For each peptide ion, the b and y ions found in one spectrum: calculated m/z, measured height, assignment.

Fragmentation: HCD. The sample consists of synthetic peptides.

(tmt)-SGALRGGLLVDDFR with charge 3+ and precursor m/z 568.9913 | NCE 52
    175.119 (5400) [y1]
    317.202 (700) [b1]
    322.187 (10000) [y2]
    357.727 (300) [b5 2+]
    374.224 (1600) [b2]
    414.748 (400) [b7 2+]
    437.214 (600) [y3]
    445.261 (3101) [b3]
    471.290 (500) [b8 2+]
    527.832 (200) [b9 2+]
    552.241 (100) [y4]
    558.345 (700) [b4]
    651.310 (200) [y5]
    764.394 (100) [y6]
    991.521 (100) [y9]

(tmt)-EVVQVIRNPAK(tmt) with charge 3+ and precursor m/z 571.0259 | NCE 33
    272.686 (1200) [y3 2+]
    329.708 (400) [y4 2+]
    359.213 (2300) [b1]
    376.276 (2300) [y1]
    407.758 (500) [y5 2+]
    447.313 (900) [y2]
    458.281 (1300) [b2]
    464.301 (300) [y6 2+]
    513.835 (500) [y7 2+]
    527.335 (7202) [b7 2+]
    544.366 (10000) [y3]
    557.350 (2800) [b3]
    577.864 (1500) [y8 2+]
    584.356 (8701) [b8 2+]
    627.398 (2100) [y9 2+]
    632.882 (300) [b9 2+]
    658.409 (4500) [y4]
    668.401 (1100) [b10 2+]
    676.932 (3799) [y10 2+]
    685.408 (3401) [b4]
    784.477 (3201) [b5]
    897.561 (700) [b6]
    1053.662 (300) [b7]

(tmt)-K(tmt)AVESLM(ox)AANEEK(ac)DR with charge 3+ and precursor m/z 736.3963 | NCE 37
    175.119 (5298) [y1]
    290.146 (500) [y2]
    294.218 (1300) [b1 2+]
    329.736 (3201) [b2 2+]
    379.270 (3501) [b3 2+]
    443.792 (7998) [b4 2+]
    460.251 (1801) [y3]
    487.308 (10000) [b5 2+]
    543.850 (5498) [b6 2+]
    587.428 (700) [b1]
    589.294 (1700) [y4]
    617.367 (2200) [b7 2+]
    652.886 (600) [b8 2+]
    658.465 (600) [b2]
    688.405 (300) [b9 2+]
    718.337 (900) [y5]
    745.426 (200) [b10 2+]
    757.534 (400) [b3]
    832.380 (1700) [y6]
    886.576 (700) [b4]
    903.417 (1899) [y7]
    973.608 (700) [b5]
    974.454 (2400) [y8]
    1017.035 (100) [b14 2+]
    1086.692 (300) [b6]
    1121.489 (200) [y9]

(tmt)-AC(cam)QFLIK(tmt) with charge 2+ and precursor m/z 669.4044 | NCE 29
    301.207 (5200) [b1]
    376.276 (10000) [y1]
    461.238 (1801) [b2]
    489.360 (5298) [y2]
    589.297 (2000) [b3]
    602.444 (1400) [y3]
    736.365 (3701) [b4]
    749.512 (4500) [y4]
    849.449 (5400) [b5]
    877.571 (1100) [y5]
    962.533 (7402) [b6]
    1037.602 (6201) [y6]

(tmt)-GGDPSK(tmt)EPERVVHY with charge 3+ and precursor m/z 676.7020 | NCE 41
    182.081 (100) [y1]
    287.192 (300) [b1]
    319.140 (2200) [y2]
    344.213 (400) [b2]
    418.208 (300) [y3]
    459.240 (10000) [b3]
    500.795 (700) [b6 2+]
    517.277 (100) [y4]
    565.316 (1600) [b7 2+]
    673.378 (600) [y5]
    678.364 (600) [b9 2+]
    736.907 (100) [y10 2+]
    756.415 (200) [b10 2+]
    785.433 (2700) [y11 2+]
    899.473 (1100) [y7]
    1028.516 (200) [y8]

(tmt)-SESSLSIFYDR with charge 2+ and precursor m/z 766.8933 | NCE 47
    175.119 (10000) [y1]
    290.146 (800) [y2]
    317.202 (2000) [b1]
    357.184 (1100) [y5 2+]
    446.245 (2000) [b2]
    453.209 (600) [y3]
    533.277 (2000) [b3]
    600.278 (500) [y4]
    620.309 (3799) [b4]
    713.362 (200) [y5]
    733.393 (2100) [b5]
    800.394 (200) [y6]
    820.425 (2300) [b6]
    913.478 (100) [y7]
    933.509 (200) [b7]
    1087.542 (200) [y9]

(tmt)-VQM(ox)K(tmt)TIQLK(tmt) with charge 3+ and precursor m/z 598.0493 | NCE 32
    329.239 (10000) [b1]
    376.276 (10000) [y1]
    489.360 (5000) [y2]
    588.365 (5000) [b6 2+]
    617.418 (10000) [y3]
    652.394 (5000) [b7 2+]
    730.502 (5000) [y4]
    732.455 (5000) [y8 2+]

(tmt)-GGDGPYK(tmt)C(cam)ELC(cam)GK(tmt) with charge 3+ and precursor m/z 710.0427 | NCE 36
    287.192 (500) [b1]
    297.168 (100) [y3 2+]
    344.213 (400) [b2]
    376.276 (900) [y1]
    433.297 (1801) [y2]
    459.240 (9702) [b3]
    516.262 (1000) [b4]
    567.321 (1500) [b7 2+]
    593.328 (2600) [y3]
    613.314 (100) [b5]
    647.337 (900) [b8 2+]
    676.875 (1000) [y7 2+]
    706.412 (2100) [y4]
    711.858 (2800) [b9 2+]
    758.407 (500) [y8 2+]
    768.400 (1100) [b10 2+]
    776.378 (700) [b6]
    806.933 (800) [y9 2+]
    835.455 (10000) [y5]
    848.415 (1000) [b11 2+]
    876.926 (400) [b12 2+]
    892.957 (300) [y11 2+]
    921.468 (600) [y12 2+]
    995.485 (2000) [y6]
    1133.635 (200) [b7]
    1352.743 (200) [y7]
    1422.709 (200) [b9]

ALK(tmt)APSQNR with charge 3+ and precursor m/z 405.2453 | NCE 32
    175.119 (2700) [y1]
    185.128 (2000) [b2]
    271.697 (1100) [b3 2+]
    289.162 (300) [y2]
    301.156 (1500) [y5 2+]
    417.220 (600) [y3]
    504.252 (3101) [y4]
    515.304 (2900) [y7 2+]
    520.309 (200) [b8 2+]
    542.386 (6001) [b3]
    571.846 (400) [y8 2+]
    601.305 (10000) [y5]
    613.423 (400) [b4]
    672.342 (1801) [y6]

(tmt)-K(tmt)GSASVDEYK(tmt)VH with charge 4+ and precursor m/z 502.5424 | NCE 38
    156.077 (10000) [y1]
    255.145 (1400) [y2]
    294.218 (300) [b1 2+]
    306.705 (300) [y3 2+]
    322.728 (100) [b2 2+]
    366.244 (500) [b3 2+]
    388.237 (400) [y4 2+]
    401.763 (700) [b4 2+]
    445.279 (3301) [b5 2+]
    452.758 (400) [y5 2+]
    494.813 (1300) [b6 2+]
    510.272 (100) [y6 2+]
    552.327 (6401) [b7 2+]
    585.008 (9102) [b10 3+]
    612.403 (600) [y3]
    616.848 (3501) [b8 2+]
    618.031 (2000) [b11 3+]
    698.380 (700) [b9 2+]
    775.466 (200) [y4]
    1019.536 (100) [y6]
    1103.646 (100) [b7]